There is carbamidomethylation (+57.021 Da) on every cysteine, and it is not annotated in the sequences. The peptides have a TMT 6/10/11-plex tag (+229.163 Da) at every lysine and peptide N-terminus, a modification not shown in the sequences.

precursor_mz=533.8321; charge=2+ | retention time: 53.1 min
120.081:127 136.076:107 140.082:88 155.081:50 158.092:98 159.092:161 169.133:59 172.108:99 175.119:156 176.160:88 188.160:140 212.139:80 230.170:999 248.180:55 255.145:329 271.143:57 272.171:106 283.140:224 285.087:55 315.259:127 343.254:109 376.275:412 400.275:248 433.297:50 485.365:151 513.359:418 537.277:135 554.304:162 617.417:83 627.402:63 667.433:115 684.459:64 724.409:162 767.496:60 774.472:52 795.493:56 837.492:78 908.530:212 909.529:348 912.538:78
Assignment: LGLPGQPR
Confidence: 99%
Explained intensity: 58%; Protein's organism: Mus musculus; Measured neutral mass: 1065.650 Da; Order taken from the database: P4-G5
Assignments:
mz,ion
175.119,y1
272.171,y2
554.304,y5
724.409,y7
343.254,b1
400.275,b2
513.359,b3
667.433,b5
795.493,b6
158.092,y1-NH3
255.145,y2-NH3
537.277,y5-NH3
315.259,a1
485.365,a3
767.496,a6
283.140,PGQ internal
230.170,whole tag

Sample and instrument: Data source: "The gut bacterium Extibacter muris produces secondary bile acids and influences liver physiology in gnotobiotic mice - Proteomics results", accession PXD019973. The sample is from Mus musculus. Sample details: material: liver. The digest was prepared with trypsin. The data come from Q Exactive HF.